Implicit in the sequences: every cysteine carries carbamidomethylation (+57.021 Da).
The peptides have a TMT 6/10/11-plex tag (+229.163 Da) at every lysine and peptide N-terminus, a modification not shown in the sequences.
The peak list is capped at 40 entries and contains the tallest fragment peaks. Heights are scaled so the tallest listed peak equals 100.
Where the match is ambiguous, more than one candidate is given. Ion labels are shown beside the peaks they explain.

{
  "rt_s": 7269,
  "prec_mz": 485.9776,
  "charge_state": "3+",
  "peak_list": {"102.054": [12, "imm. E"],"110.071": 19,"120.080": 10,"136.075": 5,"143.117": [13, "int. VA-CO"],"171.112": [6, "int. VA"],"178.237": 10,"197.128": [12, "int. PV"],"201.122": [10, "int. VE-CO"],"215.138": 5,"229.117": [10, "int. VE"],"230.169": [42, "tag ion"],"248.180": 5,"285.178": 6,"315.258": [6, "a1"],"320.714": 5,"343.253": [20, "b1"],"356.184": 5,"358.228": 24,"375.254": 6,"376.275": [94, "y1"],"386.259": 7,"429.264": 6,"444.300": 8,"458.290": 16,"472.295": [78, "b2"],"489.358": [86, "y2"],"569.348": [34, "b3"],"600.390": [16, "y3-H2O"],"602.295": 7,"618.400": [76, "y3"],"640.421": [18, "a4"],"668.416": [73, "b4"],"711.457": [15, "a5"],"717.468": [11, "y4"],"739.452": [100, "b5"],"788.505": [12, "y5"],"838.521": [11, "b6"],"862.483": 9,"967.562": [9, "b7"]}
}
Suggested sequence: LEPVAVELK (secure, 99%)
PTMs: only the fixed ones; Bond coverage: 8 of 8; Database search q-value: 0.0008; Source protein: Phosphoglycerate kinase (PGK1, A0ABI7VS88); Residues: 78-86; Protein's organism: Felis catus; Stretches of unproven order: none

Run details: The sample derives from Felis catus. Experimental condition: material: kidney cortex. Protease for the digest: trypsin. The spectra were recorded on Orbitrap Fusion Lumos.